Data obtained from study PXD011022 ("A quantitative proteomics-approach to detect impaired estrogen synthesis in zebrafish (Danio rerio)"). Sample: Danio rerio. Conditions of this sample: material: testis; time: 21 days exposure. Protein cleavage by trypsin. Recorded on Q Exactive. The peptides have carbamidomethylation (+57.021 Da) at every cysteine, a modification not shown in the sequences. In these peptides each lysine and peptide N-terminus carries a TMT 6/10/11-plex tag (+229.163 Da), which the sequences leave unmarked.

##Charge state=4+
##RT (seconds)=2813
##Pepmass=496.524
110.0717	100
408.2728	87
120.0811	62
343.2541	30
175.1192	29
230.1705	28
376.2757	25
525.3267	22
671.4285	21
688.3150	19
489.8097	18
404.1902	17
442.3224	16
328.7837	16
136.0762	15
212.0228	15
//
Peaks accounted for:
110.0717,imm H
120.0811,imm F
136.0762,imm Y
175.1192,y1
230.1705,whole tag
343.2541,b1
404.1902,y3
408.2728,b3^2
489.8097,b4^2
525.3267,b5^2
688.3150,y5
Proposed sequence: LKDYAFVHFNDR
Confidence in the match: 99%
Alternatives: none found
Chemical formula: C87[13C]8H141N21[15N]2O23; Monoisotopic mass: 1982.0780 Da; Explained intensity: 82%; Backbone bonds with an ion: 7 of 11; Protein match: Heterogeneous nuclear ribonucleoprotein Q (syncrip, Q6NUZ3); Location: 370-381; Taxon: Danio rerio; Order not fixed by the main ion series: K2-D3, F6-V7, H8-F9, N10-D11